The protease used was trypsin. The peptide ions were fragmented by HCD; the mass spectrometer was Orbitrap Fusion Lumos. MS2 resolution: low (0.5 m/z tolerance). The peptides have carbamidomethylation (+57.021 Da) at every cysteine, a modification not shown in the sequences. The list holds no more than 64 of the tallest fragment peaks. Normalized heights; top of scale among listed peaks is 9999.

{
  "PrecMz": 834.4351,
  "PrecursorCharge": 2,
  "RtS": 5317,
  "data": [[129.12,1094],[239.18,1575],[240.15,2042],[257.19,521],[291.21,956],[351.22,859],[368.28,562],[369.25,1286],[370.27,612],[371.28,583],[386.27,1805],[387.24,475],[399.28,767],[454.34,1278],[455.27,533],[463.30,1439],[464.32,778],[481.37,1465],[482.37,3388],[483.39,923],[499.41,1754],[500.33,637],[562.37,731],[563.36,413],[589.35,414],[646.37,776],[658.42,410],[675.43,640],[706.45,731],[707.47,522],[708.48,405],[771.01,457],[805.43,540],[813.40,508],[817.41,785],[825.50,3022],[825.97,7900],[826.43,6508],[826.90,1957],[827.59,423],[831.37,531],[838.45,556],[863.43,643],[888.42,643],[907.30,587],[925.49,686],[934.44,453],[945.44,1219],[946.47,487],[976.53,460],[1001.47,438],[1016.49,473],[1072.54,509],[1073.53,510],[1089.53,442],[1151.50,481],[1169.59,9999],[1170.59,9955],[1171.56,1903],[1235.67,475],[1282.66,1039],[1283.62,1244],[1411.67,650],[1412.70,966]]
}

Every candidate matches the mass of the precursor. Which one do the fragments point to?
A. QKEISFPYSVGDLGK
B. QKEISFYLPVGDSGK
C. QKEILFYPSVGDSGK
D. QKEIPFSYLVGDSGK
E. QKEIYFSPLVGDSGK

Answer: D, QKEIPFSYLVGDSGK.

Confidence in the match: 0.99
Fragment annotation:
y(11)	1169.59
b(4)-NH3	482.37
prec-H2O(2+)	825.50
b(2)-NH3	240.15
b(3)	386.27
b(4)	499.41
b(2)-H2O	239.18
b(4)-H2O	481.37
y(5)	463.30
b(3)-NH3	369.25
y(9)-H2O(2+)	454.34
y(1)-H2O	129.12
y(12)	1282.66
y(3)	291.21
b(4)-NH3+i	483.39
y(6)	562.37
y(13)(2+)	706.45
y(9)	925.49
y(13)	1411.67
y(7)	675.43
b(4)+i	500.33
b(3)-H2O	368.28
y(8)	838.45
b(2)	257.19
y(10)	1072.54
b(7)-NH3	813.40
b(3)+i	387.24
b(8)-NH3	976.53
b(9)-NH3	1089.53
y(7)-NH3	658.42